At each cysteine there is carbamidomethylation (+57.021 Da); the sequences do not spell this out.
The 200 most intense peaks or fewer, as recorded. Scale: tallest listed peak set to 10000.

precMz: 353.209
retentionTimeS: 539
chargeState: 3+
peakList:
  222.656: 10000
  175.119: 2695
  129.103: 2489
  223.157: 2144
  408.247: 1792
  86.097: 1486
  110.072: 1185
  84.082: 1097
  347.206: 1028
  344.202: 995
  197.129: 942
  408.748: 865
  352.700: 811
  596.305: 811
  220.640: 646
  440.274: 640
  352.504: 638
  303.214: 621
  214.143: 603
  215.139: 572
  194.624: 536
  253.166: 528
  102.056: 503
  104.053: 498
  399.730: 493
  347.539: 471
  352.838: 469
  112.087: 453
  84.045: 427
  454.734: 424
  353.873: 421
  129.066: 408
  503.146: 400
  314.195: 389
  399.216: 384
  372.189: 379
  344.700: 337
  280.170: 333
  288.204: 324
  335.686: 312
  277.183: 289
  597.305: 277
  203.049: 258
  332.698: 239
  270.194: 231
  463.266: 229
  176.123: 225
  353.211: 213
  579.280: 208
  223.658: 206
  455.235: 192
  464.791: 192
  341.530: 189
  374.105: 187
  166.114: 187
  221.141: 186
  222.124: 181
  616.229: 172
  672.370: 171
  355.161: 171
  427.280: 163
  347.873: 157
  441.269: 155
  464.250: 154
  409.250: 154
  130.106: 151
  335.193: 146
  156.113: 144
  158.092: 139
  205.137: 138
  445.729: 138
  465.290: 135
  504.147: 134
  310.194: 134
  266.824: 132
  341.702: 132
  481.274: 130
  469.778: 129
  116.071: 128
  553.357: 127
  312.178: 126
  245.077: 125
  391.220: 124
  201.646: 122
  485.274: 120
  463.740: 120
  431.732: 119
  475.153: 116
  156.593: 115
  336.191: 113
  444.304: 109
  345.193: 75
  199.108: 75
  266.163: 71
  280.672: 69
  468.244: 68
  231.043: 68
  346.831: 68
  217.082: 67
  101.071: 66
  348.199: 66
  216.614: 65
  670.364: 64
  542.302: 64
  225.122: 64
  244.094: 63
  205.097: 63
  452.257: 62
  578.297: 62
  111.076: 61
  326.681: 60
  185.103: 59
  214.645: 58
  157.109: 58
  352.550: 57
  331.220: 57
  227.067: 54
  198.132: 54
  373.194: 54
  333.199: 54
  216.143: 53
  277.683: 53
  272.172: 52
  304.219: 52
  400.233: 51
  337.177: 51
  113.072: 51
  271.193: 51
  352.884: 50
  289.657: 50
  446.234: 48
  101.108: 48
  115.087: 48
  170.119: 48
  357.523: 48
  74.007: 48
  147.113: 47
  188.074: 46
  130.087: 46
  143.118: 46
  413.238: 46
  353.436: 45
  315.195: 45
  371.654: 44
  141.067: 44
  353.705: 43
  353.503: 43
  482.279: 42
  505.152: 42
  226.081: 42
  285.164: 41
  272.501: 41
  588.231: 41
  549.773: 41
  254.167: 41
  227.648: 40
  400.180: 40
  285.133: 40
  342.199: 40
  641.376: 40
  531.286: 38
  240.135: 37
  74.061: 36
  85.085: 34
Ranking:
#1 EIKQDIRR - 0.99
Mods: none | Backbone bonds with an ion: 7 of 7 | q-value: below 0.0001 | Protein's organism: Frankia alni | Precursor neutral mass: 1056.605 Da | Residues the ladder does not order: none
Fragment assignments: 222.656 y3²⁺, 175.119 y1, 223.157 y3²⁺ 13C, 408.247 y6²⁺, 86.097 imm L/I, 84.082 imm K-NH3, 347.206 precursor-H2O³⁺, 344.202 y5²⁺, 408.748 y6²⁺ 13C, 596.305 b5-H2O, 214.143 y3-NH3²⁺, 215.139 a2, 102.056 a1, 399.730 y6-NH3²⁺, 347.539 precursor-H2O³⁺ 13C, 112.087 imm R-NH3, 84.045 imm E-H2O, 314.195 y2-NH3, 372.189 KQD internal, 344.700 y5²⁺ 13C, 280.170 y4²⁺, 335.686 y5-NH3²⁺, 597.305 b5-H2O 13C, 270.194 IR internal, 176.123 y1 13C, 353.211 precursor³⁺, 223.658 y3²⁺ 13C2, 464.791 y7²⁺, 166.114 y2²⁺, 427.280 y3-NH3, 347.873 precursor-H2O³⁺ 13C2, 409.250 y6²⁺ 13C2, 335.193 y5-H2O²⁺, 158.092 y1-NH3, 465.290 y7²⁺ 13C, 310.194 y7³⁺, 481.274 b4-H2O, 485.274 IKQD internal, 336.191 y5-NH3²⁺ 13C, 444.304 y3, 280.672 y4²⁺ 13C, 101.071 imm Q, 670.364 y5-NH3, 542.302 y4-NH3, 225.122 b2-H2O, 244.094 QD internal, 214.645 y3-NH3²⁺ 13C, 157.109 y1-H2O, 331.220 y2, 373.194 KQD internal 13C, 216.143 a2 13C, 400.233 y6-NH3²⁺ 13C, 101.108 imm K, 315.195 y2-NH3 13C, 482.279 b4-H2O 13C, 272.501 y6³⁺, 85.085 imm K-NH3 13C

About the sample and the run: Sampled organism(s): Frankia alni ACN14a. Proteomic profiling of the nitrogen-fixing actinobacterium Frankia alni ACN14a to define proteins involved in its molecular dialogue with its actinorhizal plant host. Experimental condition: strain: ACN14a. Enzyme: trypsin. Source instrument: Q Exactive.